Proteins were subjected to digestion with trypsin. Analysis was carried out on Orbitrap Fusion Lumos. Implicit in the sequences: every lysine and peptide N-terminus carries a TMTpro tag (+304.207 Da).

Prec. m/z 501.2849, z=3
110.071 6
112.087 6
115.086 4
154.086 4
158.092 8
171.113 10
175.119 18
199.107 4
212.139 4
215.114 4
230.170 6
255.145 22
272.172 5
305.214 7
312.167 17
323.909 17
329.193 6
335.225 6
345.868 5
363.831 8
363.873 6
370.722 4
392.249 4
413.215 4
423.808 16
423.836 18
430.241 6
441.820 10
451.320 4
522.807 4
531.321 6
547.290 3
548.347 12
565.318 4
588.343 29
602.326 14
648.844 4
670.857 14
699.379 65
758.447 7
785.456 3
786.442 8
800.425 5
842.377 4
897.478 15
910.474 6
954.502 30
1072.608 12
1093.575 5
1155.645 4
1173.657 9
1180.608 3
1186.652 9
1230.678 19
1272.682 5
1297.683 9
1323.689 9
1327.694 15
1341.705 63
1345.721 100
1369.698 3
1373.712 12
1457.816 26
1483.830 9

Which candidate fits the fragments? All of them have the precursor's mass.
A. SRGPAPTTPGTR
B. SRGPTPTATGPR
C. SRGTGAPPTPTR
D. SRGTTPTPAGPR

Answer: B
Count of matched b and y ions: 8 for A, 14 for B, 6 for C and 9 for D.

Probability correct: 99%
What each peak is: 175.119 (y1), 272.172 (y2), 329.193 (y3), 430.241 (y4), 602.326 (y6), 699.379 (y7), 800.425 (y8), 897.478 (y9), 954.502 (y10), 392.249 (b1), 548.347 (b2), 1072.608 (b8), 1173.657 (b9), 1230.678 (b10), 158.092 (y1-NH3), 255.145 (y2-NH3), 312.167 (y3-NH3), 413.215 (y4-NH3), 1093.575 (y11-NH3), 547.290 (y11-NH3^2), 531.321 (b2-NH3), 588.343 (b3-NH3), 785.456 (b5-H2O), 786.442 (b5-NH3), 1155.645 (b9-H2O), 171.113 (internal-PT-CO), 199.107 (internal-PT), 112.087 (imm(R-NH3)), 305.214 (cleaved tag)